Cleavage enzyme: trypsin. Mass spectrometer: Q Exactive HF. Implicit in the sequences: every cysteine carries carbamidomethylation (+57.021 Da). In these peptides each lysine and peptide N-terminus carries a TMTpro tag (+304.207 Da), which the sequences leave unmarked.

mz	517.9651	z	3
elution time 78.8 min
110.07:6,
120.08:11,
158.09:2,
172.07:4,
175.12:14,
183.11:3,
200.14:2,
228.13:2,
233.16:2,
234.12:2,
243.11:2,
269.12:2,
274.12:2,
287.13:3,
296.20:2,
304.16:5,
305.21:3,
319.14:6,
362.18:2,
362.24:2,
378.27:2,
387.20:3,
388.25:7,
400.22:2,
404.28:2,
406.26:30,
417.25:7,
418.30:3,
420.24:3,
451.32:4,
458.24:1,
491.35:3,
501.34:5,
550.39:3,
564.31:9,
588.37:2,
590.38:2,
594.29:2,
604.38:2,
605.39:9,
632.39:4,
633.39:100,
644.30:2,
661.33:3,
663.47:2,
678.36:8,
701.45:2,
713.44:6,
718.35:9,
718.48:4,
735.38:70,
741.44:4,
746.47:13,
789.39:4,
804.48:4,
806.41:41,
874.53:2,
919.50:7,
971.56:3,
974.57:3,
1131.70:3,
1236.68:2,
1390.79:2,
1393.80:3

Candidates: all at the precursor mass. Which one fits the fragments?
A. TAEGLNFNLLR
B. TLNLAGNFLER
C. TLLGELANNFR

Candidate B, TLNLAGNFLER.

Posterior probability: 99%
Peak identities: 633.39 [b3], 735.38 [y6], 806.41 [y7], 406.26 [b1], 175.12 [y1], 746.47 [b4], 120.08 [immonium F], 564.31 [y4], 718.35 [y6-NH3], 605.39 [a3], 678.36 [y5], 417.25 [y3], 919.50 [y8], 319.14 [internal GNF], 304.16 [y2], 501.34 [b2-H2O], 789.39 [y7-NH3], 172.07 [internal GN], 718.48 [a4], 305.21 [cleaved tag], 491.35 [a2], 287.13 [y2-NH3], 661.33 [y5-NH3], 400.22 [y3-NH3], 228.13 [internal LN], 243.11 [internal AGN], 200.14 [internal LN-CO], 158.09 [y1-NH3], 378.27 [a1], 874.53 [b6]